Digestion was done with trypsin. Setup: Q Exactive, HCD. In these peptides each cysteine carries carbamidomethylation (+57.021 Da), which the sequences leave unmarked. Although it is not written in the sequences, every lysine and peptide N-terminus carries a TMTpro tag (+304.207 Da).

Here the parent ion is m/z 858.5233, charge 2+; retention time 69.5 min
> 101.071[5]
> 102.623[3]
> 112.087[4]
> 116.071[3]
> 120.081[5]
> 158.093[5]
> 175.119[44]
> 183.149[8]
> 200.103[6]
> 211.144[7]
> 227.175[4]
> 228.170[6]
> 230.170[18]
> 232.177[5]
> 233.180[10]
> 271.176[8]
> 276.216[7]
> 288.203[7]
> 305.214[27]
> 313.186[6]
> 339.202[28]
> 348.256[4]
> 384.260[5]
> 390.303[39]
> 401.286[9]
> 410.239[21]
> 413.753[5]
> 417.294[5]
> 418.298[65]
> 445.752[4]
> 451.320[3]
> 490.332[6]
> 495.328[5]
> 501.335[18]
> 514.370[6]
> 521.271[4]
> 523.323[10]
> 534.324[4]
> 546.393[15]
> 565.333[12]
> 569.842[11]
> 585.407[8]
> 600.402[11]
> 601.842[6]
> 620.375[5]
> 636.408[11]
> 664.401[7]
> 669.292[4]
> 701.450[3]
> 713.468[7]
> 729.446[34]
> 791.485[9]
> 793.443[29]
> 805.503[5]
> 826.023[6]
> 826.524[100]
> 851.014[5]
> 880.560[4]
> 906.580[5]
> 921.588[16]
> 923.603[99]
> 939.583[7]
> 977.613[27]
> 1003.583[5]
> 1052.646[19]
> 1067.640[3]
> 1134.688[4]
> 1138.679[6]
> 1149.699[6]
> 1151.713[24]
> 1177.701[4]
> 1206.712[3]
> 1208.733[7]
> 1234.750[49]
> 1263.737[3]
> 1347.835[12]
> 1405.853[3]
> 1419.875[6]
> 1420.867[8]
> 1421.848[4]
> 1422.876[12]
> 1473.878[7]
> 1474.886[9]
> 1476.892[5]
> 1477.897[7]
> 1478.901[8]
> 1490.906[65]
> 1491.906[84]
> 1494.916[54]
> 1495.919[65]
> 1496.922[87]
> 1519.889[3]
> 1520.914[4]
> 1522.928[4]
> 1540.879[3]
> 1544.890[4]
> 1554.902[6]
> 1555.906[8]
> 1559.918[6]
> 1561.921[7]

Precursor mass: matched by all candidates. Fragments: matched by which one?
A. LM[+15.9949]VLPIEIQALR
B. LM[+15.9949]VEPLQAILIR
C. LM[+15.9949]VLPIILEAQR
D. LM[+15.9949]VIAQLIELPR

B = LM[+15.9949]VEPLQAILIR.

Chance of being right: 0.99
Peak labels:
175.119,y1
288.203,y2
401.286,y3
514.370,y4
585.407,y5
713.468,y6
923.603,y8
1052.646,y9
1151.713,y10
418.298,b1
565.333,b2
664.401,b3
793.443,b4
1003.583,b6
158.093,y1-NH3
271.176,y2-NH3
384.260,y3-NH3
906.580,y8-NH3
1134.688,y10-NH3
1234.750,y11-CH4SO
501.335,b2-CH4SO
600.402,b3-CH4SO
729.446,b4-CH4SO
939.583,b6-CH4SO
1067.640,b7-CH4SO
1138.679,b8-CH4SO
390.303,a1
636.408,a3
826.524,precursor-CH4SO^2
313.186,internal LQA
339.202,internal PLQ
410.239,internal PLQA
523.323,internal PLQAI
101.071,Imm-Q
112.087,Imm-R-NH3
305.214,tag ion